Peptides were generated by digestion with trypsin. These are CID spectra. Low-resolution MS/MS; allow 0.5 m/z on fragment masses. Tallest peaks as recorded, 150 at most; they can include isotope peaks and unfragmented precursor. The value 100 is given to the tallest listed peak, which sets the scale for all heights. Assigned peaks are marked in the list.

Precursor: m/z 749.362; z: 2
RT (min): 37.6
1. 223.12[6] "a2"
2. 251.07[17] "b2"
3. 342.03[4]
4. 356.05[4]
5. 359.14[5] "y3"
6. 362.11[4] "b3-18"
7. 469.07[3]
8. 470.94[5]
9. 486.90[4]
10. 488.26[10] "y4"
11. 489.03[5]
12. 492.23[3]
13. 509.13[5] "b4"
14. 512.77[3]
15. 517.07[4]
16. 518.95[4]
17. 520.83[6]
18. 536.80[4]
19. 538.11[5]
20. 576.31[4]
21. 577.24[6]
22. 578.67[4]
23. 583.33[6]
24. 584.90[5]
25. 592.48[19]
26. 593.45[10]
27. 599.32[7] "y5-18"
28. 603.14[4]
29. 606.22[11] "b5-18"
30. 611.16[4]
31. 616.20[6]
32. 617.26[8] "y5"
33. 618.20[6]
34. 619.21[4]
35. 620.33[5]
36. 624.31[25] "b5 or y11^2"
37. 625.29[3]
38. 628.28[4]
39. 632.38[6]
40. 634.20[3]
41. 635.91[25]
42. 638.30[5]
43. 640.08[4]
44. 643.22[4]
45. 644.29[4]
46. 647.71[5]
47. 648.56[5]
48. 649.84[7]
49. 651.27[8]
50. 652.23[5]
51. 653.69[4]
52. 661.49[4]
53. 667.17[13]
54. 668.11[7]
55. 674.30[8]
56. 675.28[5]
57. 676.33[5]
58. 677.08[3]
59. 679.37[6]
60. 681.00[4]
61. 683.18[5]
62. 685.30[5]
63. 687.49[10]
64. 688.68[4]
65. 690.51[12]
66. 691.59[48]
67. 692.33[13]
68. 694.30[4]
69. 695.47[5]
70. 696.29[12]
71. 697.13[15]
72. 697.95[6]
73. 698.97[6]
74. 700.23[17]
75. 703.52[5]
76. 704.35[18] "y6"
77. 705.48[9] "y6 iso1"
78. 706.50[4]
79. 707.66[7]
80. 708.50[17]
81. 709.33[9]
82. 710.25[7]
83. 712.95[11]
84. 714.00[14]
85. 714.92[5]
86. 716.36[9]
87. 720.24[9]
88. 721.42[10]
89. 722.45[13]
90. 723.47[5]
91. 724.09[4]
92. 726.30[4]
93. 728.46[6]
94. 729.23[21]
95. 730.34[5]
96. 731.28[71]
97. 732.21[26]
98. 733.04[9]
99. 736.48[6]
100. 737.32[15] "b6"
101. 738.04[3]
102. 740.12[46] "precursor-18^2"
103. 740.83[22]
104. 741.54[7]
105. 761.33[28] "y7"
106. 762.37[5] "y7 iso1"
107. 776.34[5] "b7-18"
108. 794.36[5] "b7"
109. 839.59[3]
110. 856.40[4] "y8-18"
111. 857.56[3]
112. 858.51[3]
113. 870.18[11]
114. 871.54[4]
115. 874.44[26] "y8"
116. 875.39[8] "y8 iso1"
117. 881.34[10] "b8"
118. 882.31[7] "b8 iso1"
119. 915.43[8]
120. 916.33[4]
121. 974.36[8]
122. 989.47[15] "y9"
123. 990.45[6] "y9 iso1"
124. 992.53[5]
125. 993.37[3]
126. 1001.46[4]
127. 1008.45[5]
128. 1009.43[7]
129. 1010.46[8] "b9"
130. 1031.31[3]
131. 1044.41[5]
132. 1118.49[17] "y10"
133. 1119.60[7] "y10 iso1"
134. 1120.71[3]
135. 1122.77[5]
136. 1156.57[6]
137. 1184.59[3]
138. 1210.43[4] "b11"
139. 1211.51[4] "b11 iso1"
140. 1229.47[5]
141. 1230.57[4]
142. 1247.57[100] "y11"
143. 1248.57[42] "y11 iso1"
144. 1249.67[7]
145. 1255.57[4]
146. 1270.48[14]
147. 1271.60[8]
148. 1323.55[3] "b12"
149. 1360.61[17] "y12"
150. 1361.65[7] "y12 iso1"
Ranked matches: {"HIEEDLGSEEALR": 0.99}
Formula: C62H100N18O25 | Calculated monoisotopic mass: 1496.7107 Da | Explained intensity: 36% | Bonds covered: 12 of 12 | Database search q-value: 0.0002 | Neutral mass: 1496.709 Da